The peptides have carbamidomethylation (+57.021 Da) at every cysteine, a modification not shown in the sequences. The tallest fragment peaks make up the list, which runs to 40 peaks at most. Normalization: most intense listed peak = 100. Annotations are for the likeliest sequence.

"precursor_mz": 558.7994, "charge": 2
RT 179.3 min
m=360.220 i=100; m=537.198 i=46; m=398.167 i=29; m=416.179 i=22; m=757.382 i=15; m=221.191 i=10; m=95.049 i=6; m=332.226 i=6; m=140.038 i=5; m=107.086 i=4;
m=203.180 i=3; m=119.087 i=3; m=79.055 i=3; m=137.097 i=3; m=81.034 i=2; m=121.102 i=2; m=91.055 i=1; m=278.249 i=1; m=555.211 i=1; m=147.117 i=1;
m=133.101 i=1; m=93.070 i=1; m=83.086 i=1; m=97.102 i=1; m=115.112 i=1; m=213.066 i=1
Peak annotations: 360.220 y4 | 757.382 b7
Match: KTPETAEAAAK
Chance of being right: 40%
Could also be: something else, probability 60%
Precursor neutral mass: 1115.584 Da

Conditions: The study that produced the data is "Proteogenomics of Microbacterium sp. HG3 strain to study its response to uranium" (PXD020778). Species of origin: Microbacterium sp. The sample: strain: HG3. The proteins were cleaved with trypsin. The experiment used Q Exactive HF as its mass spectrometer.